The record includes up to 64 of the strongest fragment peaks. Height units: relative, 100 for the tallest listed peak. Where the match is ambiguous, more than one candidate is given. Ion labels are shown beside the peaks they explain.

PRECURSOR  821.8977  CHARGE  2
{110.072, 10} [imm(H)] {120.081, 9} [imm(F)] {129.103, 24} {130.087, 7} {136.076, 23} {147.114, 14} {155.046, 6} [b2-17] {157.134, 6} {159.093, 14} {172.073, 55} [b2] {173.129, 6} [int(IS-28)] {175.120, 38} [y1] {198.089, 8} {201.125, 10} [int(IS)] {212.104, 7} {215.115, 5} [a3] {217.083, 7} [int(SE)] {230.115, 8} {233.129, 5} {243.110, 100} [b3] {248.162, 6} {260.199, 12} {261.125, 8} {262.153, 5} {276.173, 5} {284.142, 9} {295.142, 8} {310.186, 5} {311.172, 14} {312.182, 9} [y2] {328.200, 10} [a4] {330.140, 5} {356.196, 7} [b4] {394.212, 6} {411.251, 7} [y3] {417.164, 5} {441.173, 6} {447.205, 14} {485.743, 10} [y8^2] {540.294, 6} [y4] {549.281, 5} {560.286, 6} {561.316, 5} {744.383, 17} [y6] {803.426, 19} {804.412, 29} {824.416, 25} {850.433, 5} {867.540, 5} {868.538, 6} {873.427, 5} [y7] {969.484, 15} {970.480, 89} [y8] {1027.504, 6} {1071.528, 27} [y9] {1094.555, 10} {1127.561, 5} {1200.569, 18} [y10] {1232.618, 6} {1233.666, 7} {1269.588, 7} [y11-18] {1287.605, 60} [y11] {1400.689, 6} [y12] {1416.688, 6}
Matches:
1. GNAISETPEGFEVHR, 99%
Mods: none
Calculated mass: 1641.7747 Da
Cleavages seen: 12 of 14
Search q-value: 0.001
Observed mass: 1641.781 Da
Peptide ends: one end was not made by the enzyme
Residues whose order the peaks leave open: G1-N2, G10-F11

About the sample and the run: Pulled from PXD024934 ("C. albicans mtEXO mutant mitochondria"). The biological source of the sample is Candida albicans. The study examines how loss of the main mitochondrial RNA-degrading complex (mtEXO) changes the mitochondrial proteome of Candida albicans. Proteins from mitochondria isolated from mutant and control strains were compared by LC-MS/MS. Recorded for this sample: material: isolated mitochondria; extract: FASP trypsin digest. Proteolytic enzyme: trypsin. Instrument: LTQ Orbitrap Elite; fragmentation: HCD.